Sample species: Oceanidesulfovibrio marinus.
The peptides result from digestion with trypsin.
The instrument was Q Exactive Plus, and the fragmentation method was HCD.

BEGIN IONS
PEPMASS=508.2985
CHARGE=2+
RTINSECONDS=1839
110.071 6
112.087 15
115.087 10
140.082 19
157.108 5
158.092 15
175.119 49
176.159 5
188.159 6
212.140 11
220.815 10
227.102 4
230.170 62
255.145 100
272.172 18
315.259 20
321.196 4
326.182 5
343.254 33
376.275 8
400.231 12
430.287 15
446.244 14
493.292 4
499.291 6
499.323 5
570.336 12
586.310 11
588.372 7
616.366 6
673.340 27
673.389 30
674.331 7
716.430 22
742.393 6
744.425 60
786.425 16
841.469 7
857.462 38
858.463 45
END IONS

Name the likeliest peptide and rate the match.
[+229.1629]-LSWGAPR
Confidence: very strong
Competing matches: none close

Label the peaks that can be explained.
Imm-R-NH3 112.087
y1-H2O 157.108
y1-NH3 158.092
y1 175.119
intact tag 230.170
y2-NH3 255.145
y2 272.172
a1 315.259
y3-NH3 326.182
b1 343.254
y4 400.231
b2 430.287
p-H2O^2+ 499.291
y5 586.310
a3 588.372
b3 616.366
y6 673.340
b4 673.389
a5 716.430
b5 744.425
b6 841.469

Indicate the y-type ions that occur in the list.
y1, y2, y4, y5 and y6.

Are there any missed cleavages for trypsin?
Missed sites: 0.